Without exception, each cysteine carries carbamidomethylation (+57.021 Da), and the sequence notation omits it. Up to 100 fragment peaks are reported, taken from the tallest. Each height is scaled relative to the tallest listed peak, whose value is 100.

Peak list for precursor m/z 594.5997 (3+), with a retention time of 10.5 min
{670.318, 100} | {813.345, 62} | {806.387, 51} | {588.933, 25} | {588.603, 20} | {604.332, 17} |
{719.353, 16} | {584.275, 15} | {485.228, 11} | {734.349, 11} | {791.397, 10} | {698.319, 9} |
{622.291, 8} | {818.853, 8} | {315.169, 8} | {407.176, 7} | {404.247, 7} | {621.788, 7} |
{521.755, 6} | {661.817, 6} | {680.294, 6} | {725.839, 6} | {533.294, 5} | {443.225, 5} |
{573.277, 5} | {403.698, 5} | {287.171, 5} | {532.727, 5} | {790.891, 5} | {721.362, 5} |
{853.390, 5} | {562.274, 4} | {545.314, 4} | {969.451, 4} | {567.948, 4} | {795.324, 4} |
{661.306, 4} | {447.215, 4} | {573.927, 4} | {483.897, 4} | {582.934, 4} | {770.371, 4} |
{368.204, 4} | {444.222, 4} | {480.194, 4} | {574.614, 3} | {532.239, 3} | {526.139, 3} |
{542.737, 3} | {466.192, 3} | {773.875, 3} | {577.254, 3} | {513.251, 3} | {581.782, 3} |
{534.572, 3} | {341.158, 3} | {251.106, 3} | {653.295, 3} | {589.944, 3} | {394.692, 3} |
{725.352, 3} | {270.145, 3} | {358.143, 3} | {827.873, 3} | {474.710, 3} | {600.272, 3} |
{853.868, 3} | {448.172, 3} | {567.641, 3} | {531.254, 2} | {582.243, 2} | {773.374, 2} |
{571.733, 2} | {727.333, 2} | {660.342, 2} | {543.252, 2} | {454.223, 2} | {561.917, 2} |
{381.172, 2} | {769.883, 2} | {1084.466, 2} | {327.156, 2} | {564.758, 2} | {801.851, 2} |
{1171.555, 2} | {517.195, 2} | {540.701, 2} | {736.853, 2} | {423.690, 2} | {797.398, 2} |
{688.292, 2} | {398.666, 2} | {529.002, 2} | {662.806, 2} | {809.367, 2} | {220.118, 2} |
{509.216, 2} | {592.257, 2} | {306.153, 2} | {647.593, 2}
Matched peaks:
| m/z | ion |
|---|---|
| 368.204 | b3 |
| 394.692 | y7-H2O²⁺ |
| 398.666 | b7-NH3²⁺ |
| 403.698 | y7²⁺ |
| 404.247 | y3 |
| 407.176 | b7²⁺ |
| 480.194 | b8-NH3²⁺ |
| 485.228 | y8²⁺ |
| 533.294 | y4 |
| 542.737 | y9²⁺ |
| 584.275 | b5 |
| 588.603 | parent-H2O³⁺ |
| 588.933 | parent-NH3³⁺ |
| 604.332 | y5 |
| 698.319 | b6 |
| 719.353 | y6 |
| 795.324 | b7-H2O |
| 806.387 | y7 |
| 813.345 | b7 |
| 969.451 | y8 |
| 1084.466 | y9 |
Candidates:
#1 RPNSENDYSDAEKEK: very high
Modified residues: none
Calculated monoisotopic mass: 1780.7864 Da
Bonds covered: 9 of 14
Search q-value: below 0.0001
Neutral mass: 1780.777 Da

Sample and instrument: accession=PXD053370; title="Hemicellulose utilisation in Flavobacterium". Organism(s): Flavobacterium sp. F52. Sample details: strain: DSM2064 (UW101); material: whole cells; medium: minimal A medium with glucose. Digestion enzyme: trypsin. The peptides were measured on Orbitrap Fusion.